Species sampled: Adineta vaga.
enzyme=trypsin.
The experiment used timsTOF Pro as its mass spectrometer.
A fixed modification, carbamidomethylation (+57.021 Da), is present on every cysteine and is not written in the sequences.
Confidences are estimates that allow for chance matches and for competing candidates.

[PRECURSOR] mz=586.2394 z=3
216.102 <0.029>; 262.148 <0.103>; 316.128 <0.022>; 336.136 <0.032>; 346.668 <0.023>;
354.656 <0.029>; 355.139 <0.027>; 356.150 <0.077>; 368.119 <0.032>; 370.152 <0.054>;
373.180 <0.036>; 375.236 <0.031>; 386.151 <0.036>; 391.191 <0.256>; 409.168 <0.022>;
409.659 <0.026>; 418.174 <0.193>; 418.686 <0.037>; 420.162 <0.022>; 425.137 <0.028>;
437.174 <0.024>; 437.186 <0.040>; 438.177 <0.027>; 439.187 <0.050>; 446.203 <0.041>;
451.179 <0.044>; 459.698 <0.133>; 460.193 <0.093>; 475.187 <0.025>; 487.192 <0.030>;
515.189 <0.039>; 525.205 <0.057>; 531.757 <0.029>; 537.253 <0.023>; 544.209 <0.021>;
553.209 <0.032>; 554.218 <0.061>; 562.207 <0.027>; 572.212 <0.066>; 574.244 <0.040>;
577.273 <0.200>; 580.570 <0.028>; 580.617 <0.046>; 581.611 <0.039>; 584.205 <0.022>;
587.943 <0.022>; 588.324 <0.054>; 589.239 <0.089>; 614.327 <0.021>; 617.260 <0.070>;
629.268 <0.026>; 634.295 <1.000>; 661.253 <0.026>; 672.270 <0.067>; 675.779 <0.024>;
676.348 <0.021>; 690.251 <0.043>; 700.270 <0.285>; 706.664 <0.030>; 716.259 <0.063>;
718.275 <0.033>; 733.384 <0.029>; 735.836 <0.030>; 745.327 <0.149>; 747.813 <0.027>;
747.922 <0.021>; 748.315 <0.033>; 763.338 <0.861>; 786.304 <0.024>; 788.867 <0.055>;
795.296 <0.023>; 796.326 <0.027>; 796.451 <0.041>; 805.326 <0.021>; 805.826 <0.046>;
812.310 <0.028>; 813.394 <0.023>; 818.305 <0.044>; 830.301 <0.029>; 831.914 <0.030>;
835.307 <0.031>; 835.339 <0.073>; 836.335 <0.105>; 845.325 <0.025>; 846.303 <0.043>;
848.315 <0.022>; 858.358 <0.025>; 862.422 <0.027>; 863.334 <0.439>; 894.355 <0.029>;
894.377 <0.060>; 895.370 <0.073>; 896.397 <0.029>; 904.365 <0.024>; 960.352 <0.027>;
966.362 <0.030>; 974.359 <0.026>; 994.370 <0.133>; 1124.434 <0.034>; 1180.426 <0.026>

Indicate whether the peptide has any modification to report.
No modification to report.

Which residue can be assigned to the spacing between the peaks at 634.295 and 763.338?
Measured gap 129.043 versus residue mass 129.043: a match to glutamate (E).

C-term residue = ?
Residue: arginine (R).

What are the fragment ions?
262.148 y2, 316.128 internal WE, 368.119 internal DDH, 373.180 y3-H2O, 391.191 y3, 438.177 internal DHGQ, 439.187 y7-NH3 2+, 487.192 a4, 515.189 b4, 553.209 b9-H2O 2+, 562.207 b9 2+, 572.212 b5, 577.273 y4, 580.570 parent-NH3 3+, 617.260 y5-NH3, 634.295 y5, 672.270 a6, 700.270 b6, 745.327 y6-H2O, 747.813 y12 2+, 748.315 y12 2+ iso1, 763.338 y6, 796.326 y13-H2O 2+, 805.326 y13 2+, 835.339 a7, 845.325 b7-H2O, 846.303 b7-NH3, 863.334 b7, 894.377 y7, 994.370 b8, 1180.426 b10

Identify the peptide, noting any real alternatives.
1) FDDHGQYMEGWESR | 0.99

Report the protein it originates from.
Allantoate amidinohydrolase (EDS130_LOCUS30420, A0A813XWX9, Adineta ricciae), residues 58 to 71; number of other genes with the same peptide: 12.

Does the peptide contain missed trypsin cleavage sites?
Zero.